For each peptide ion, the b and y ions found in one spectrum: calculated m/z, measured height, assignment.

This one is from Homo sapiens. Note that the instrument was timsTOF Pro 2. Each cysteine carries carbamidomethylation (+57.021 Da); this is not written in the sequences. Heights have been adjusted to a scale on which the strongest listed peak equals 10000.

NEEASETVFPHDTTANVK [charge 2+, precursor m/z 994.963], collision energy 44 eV
244.093,6992 "b2"
360.224,3572 "y3"
373.135,4888 "b3"
444.173,6353 "b4"
531.205,5376 "b5"
633.357,4924 "y6"
660.247,5039 "b6"
761.295,3120 "b7"
860.363,3760 "b8"
982.495,10000 "y9"
1007.432,3948 "b9"
1104.484,8271 "b10"
1129.564,3459 "y10"
1228.632,2368 "y11"
1329.680,2632 "y12"
1356.570,3008 "b12"

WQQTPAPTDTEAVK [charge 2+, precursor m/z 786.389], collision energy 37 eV
315.145,10000 "b2"
317.218,7222 "y3"
443.204,5928 "b3"
544.251,8457 "b4"
547.309,6357 "y5"
712.341,7222 "b6"
860.436,7100 "y8"
1028.526,6050 "y10"
1129.573,5122 "y11"
1257.632,3086 "y12"

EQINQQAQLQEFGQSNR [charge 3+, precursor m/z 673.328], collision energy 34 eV
258.108,7637 "b2"
289.162,5610 "y2"
371.193,5908 "b3"
376.194,5400 "y3"
483.225,6455 "y8(2+)"
485.235,7764 "b4"
504.252,5444 "y4"
539.767,7002 "y9(2+)"
561.274,10000 "y5"
613.294,6162 "b5"
639.315,7935 "y11(2+)"
708.342,6201 "y6"
741.353,7046 "b6"
767.374,7173 "y13(2+)"
812.390,4387 "b7"
837.385,6753 "y7"
940.448,2827 "b8"
965.444,6836 "y8"
1053.532,4854 "b9"
1078.528,4810 "y9"
1206.586,2025 "y10"
1277.623,6582 "y11"

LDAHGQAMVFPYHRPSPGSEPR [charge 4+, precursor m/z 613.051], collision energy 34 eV
272.172,1394 "y2"
300.155,477 "b3"
321.664,620 "y6(2+)"
347.169,779 "b7(2+)"
401.214,381 "y3"
412.690,435 "b8(2+)"
437.214,1453 "b4"
462.224,641 "b9(2+)"
488.246,302 "y4"
491.757,724 "y9(2+)"
494.236,448 "b5"
535.758,821 "b10(2+)"
545.268,406 "y5"
560.286,1198 "y10(2+)"
622.294,1490 "b6"
641.818,1487 "y11(2+)"
642.321,1340 "y6"
690.344,10000 "y12(2+)"
693.331,2379 "b7"
729.353,289 "y7"
763.879,1570 "y13(2+)"
812.396,134 "b14(2+)"
813.413,1055 "y14(2+)"
824.372,3086 "b8"
826.405,2512 "y8"
878.933,561 "y15(2+)"
904.438,448 "b16(2+)"
914.452,846 "y16(2+)"
923.440,1164 "b9"
982.506,381 "y9"
1070.509,628 "b10"
1330.625,314 "b12"

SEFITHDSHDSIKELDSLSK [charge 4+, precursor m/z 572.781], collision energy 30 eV
234.145,8628 "y2"
347.229,3333 "y3"
364.150,4509 "b3"
434.261,3687 "y4"
460.258,7842 "y8(2+)"
549.288,5137 "y5"
560.316,6001 "y10(2+)"
578.282,4824 "b5"
585.247,7373 "b10(2+)"
628.763,4392 "b11(2+)"
662.372,6274 "y6"
686.359,7998 "y12(2+)"
715.341,8550 "b6"
729.875,2942 "y13(2+)"
787.389,9531 "y14(2+)"
791.415,10000 "y7"
830.368,5688 "b7"
855.918,3765 "y15(2+)"
906.442,4197 "y16(2+)"
919.509,3882 "y8"
927.929,432 "b16(2+)"

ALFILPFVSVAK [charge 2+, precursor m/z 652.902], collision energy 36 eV
332.197,6509 "b3"
445.281,5156 "b4"
650.387,2240 "y6"
747.440,9009 "y7"
860.524,4688 "y8"
901.555,6719 "b8"
973.608,10000 "y9"
988.587,5103 "b9"

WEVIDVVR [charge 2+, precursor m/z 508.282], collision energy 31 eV
316.129,1985 "b2"
373.256,3291 "y3"
488.283,5903 "y4"
601.367,5703 "y5"
700.435,10000 "y6"
829.478,5957 "y7"

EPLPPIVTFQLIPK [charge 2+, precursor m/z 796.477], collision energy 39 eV
244.166,9585 "y2"
340.187,7432 "b3"
357.250,7017 "y3"
437.239,963 "b4"
470.334,5137 "y4"
598.392,3762 "y5"
647.376,4265 "b6"
745.461,2156 "y6"
746.445,2981 "b7"
846.508,10000 "y7"
847.492,7388 "b8"
945.577,6606 "y8"
994.561,2844 "b9"
1058.661,5825 "y9"
1122.619,3303 "b10"
1155.714,3394 "y10"
1235.703,2111 "b11"
1252.766,8027 "y11"
1348.787,3120 "b12"
1365.850,1881 "y12"

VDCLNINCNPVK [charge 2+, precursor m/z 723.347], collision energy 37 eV
343.234,5073 "y3"
375.133,10000 "b3"
457.277,7817 "y4"
602.260,4285 "b5"
617.308,3684 "y5"
715.344,6279 "b6"
731.350,7256 "y6"
829.387,3232 "b7"
844.435,3008 "y7"
958.477,4097 "y8"
1071.562,2781 "y9"
1103.461,6353 "b9"
1231.592,3008 "y10"

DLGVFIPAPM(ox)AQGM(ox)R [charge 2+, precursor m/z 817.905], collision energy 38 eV
286.140,6729 "b3"
385.208,10000 "b4"
532.277,6353 "b5"
645.361,9810 "b6"
813.451,7168 "b8"
822.360,5283 "y7"
990.450,8115 "y9"
1103.534,5029 "y10"
1250.602,3208 "y11"